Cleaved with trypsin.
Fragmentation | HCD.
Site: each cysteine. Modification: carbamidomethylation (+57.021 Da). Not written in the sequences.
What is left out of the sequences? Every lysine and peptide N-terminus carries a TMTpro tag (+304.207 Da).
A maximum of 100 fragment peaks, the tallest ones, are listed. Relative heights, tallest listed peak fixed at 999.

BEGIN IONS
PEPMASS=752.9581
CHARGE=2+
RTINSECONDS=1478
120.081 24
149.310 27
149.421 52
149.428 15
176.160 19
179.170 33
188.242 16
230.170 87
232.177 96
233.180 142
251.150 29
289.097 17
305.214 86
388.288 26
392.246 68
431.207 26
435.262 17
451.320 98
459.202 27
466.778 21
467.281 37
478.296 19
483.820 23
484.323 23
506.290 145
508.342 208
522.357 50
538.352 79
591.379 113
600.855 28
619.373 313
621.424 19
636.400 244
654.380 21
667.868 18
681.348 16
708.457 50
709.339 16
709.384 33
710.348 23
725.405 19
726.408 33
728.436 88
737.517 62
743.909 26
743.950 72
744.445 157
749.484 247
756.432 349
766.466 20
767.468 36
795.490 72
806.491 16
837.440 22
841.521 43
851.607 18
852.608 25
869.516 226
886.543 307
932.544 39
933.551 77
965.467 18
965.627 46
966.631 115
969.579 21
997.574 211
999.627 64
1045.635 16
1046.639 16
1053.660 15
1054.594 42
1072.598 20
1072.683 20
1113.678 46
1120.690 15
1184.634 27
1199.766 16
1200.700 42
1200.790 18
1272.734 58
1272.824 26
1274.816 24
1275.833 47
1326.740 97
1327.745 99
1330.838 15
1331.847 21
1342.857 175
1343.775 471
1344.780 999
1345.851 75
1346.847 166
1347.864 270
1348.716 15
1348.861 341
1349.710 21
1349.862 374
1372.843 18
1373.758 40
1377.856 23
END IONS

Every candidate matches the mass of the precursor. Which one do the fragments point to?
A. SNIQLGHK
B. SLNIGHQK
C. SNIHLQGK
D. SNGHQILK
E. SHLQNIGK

Choice C (SNIHLQGK). Series b and y, matched ions: 8 for A, 6 for B, 15 for C, 6 for D and 7 for E.

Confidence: 0.99
Annotated peaks: 451.320: y1, 508.342: y2, 636.400: y3, 749.484: y4, 886.543: y5, 999.627: y6, 1113.678: y7, 392.246: b1, 506.290: b2, 619.373: b3, 756.432: b4, 869.516: b5, 435.262: b5^2, 997.574: b6, 1054.594: b7, 478.296: a2, 591.379: a3, 728.436: a4, 841.521: a5, 969.579: a6, 743.950: parent-18^2, 744.445: parent-17^2, 305.214: intact tag